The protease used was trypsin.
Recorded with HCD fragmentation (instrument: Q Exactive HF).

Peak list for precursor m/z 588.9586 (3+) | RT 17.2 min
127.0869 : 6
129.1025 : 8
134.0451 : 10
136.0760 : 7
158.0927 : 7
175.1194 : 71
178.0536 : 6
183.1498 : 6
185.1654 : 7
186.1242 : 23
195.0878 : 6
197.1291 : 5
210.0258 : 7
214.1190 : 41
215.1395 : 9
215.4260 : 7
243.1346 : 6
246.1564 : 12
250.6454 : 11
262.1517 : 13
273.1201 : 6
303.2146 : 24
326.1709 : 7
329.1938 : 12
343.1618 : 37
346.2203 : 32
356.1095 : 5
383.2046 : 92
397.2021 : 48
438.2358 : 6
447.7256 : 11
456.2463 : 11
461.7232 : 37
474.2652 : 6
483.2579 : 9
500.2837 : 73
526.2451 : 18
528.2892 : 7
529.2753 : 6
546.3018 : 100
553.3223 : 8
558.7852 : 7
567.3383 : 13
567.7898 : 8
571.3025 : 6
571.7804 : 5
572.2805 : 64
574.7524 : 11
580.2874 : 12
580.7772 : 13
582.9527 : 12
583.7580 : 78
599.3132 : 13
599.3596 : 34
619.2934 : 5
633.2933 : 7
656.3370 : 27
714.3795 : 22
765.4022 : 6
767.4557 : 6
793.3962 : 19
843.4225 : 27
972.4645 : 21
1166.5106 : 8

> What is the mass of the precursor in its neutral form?
From (m/z − 1.00728) × 3 we get 1763.854 Da.

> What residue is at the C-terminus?
The residue is arginine (R).

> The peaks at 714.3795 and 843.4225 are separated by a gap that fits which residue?
The spacing of 129.0430 matches glutamate (E), whose residue mass is 129.0426.

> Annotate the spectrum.
y1 +R 175.1194, y4 +PID 500.2837, y4++ 250.6454, y6 +DV 714.3795, y7 +E 843.4225, y8 +E 972.4645, b5 599.3132, b6 +G 656.3370, b7 +H 793.3962, b7++ 397.2021, b8++ +E 461.7232, b9++ +E 526.2451, b10 +D 1166.5106, b10++ 583.7580, b11++ +V 633.2933, y1-NH3 158.0927, y2-NH3 273.1201, y4-NH3 483.2579, b10-H2O++ 574.7524, a2 185.1654, a7 765.4022, prec-H2O+++ 582.9527, internal GH 195.0878, internal VP 197.1291, internal PID 326.1709

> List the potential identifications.
LVRDDGHEEDVPIDR (prob. 0.99)

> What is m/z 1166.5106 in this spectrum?
m/z 1166.5106, ion b10, the first 10 residues (LVRDDGHEED), charge 1+.